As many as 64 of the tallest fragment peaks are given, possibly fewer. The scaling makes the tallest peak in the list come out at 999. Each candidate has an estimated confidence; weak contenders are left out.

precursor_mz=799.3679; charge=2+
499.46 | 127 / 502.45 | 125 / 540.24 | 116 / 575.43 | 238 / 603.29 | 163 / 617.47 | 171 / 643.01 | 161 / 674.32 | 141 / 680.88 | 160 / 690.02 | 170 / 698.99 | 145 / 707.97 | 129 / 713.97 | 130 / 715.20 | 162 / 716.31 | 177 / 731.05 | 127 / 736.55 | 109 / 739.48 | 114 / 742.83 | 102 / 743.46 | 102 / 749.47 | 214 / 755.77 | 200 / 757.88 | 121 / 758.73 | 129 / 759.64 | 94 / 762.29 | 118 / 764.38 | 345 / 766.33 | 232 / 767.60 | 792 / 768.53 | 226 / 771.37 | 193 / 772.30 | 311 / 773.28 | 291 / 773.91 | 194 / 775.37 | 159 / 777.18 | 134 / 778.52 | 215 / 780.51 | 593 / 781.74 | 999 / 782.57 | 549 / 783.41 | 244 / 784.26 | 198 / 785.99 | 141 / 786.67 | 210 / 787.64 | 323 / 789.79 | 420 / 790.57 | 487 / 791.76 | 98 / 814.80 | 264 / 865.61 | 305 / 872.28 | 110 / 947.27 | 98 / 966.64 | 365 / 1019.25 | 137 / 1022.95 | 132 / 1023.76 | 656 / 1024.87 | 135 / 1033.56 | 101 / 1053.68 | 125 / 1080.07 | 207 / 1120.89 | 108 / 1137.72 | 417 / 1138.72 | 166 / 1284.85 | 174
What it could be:
  LAEFNGTTM(+15.99)DNNVR - 99%
Modified residues: oxidation on M9
Calculated mass: 1596.7202 Da
Explained intensity: 26%
Backbone bonds with an ion: 8 of 13
Precursor neutral mass: 1596.721 Da
Residues whose order the peaks leave open: L1-E3, N11-R14
Fragment annotation: 502.45: y4 | 575.43: b5 | 617.47: y5 | 643.01: y11++ | 764.38: y6 | 790.57: precursor-H2O++ | 865.61: y7 | 966.64: y8 | 1023.76: y9 | 1024.87: y9 M+1 | 1137.72: y10 | 1138.72: y10 M+1 | 1284.85: y11

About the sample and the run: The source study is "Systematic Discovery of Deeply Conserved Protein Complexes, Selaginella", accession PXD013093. This one is from Selaginella moellendorffii. The sample: run type: fraction series; material: green tissue; extract: native protein extract, size exclusion chromatography; fraction: SEC fraction 04. enzyme=trypsin. Data acquired on Orbitrap Fusion Lumos. Fragment m/z values are accurate only to about 0.5.